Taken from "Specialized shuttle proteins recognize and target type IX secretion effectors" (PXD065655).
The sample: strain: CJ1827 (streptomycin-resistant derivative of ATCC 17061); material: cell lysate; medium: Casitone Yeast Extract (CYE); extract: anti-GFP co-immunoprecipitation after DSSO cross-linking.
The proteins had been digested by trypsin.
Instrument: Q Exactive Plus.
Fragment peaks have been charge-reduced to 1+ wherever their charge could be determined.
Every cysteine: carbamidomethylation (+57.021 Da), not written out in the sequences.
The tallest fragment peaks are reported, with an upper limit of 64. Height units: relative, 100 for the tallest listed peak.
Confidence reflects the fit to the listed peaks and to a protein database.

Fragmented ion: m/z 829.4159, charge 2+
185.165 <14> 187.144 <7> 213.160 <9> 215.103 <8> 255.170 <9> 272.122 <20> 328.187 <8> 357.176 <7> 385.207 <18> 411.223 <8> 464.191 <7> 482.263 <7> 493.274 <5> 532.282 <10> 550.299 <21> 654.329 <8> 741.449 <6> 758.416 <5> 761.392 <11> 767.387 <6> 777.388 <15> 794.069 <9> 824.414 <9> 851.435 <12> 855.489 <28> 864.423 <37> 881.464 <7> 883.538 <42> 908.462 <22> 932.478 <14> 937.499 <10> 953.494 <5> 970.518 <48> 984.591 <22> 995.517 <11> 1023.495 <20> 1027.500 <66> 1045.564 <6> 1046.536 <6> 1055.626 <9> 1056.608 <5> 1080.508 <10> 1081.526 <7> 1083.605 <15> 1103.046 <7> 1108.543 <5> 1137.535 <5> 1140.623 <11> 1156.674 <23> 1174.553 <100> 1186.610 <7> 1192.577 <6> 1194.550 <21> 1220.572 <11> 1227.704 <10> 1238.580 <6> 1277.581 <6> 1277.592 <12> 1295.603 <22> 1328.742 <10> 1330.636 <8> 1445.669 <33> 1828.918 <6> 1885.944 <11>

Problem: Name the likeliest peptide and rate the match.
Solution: LVDGVFYSSLICER - 0.99

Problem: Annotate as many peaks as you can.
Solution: 185.165: a2 | 213.160: b2 | 272.122: int(VDG) | 328.187: b3 | 385.207: b4 | 464.191: y3 | 777.388: y6 | 864.423: y7 | 1174.553: y9 | 1330.636: y11 | 1445.669: y12

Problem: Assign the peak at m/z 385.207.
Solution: mz=385.207; ion=b4; description=the first 4 residues (LVDG), charge 1+

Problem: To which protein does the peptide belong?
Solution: BFN domain-containing protein (SAMN05444388_101469, A0A1M5GLW6), residues 91 to 104; number of other genes with the same peptide: 1.